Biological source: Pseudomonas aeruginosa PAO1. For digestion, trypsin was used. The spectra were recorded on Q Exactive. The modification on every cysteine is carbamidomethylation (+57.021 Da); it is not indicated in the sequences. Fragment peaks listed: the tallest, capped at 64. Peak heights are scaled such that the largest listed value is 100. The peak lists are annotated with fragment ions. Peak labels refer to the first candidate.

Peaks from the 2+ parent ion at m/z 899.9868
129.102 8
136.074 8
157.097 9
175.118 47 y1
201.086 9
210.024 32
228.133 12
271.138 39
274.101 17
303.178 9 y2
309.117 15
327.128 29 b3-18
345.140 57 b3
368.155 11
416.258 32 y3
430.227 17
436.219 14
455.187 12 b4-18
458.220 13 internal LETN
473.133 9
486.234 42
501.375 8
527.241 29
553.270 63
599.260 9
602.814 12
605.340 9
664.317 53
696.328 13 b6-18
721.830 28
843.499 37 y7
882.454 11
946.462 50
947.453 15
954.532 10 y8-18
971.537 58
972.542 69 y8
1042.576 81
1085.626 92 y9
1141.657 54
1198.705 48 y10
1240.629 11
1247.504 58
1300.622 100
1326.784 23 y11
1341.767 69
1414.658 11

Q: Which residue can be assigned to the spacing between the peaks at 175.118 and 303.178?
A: Gap of 128.060 observed, consistent with residue mass 128.059 for glutamine (Q).

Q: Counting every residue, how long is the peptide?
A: 15 amino acid residues.

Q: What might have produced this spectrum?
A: ESQQQLLETNLVLQR (99%)

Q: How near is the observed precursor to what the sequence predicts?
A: Error in ppm: +0.3 (calculated m/z 899.9865).

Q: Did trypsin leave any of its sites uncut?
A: The peptide contains none.